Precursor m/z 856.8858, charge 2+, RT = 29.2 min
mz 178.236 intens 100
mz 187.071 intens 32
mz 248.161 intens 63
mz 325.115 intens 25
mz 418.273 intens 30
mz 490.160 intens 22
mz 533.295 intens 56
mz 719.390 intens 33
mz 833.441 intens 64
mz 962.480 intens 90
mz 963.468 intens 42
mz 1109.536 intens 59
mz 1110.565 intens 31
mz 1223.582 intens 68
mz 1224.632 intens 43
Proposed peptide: ADSSENFENSVDAVTK (confidence 0.99)
Modified residues: none
Formula: C70H109N19O31
Monoisotopic mass: 1711.7537 Da
Precursor mass error: +2.0 ppm
Explained intensity: 65%
Bond coverage: 9 of 15
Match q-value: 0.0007
Order taken from the database: A1-D2, S3-E5, S10-V11, A13-V14, T15-K16
Peaks accounted for: y9 (962.480), y11 (1223.582), y8 (833.441), y2 (248.161), y10 (1109.536), y5 (533.295), y7 (719.390), b2 (187.071), y4 (418.273)

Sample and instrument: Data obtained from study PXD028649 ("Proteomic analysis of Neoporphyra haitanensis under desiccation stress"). Sample: Pyropia haitanensis. Conditions of this sample: material: thalli; treatment: desiccation to 5% relative water content. The sample was digested using trypsin. Instrument: Orbitrap Fusion Lumos, HCD.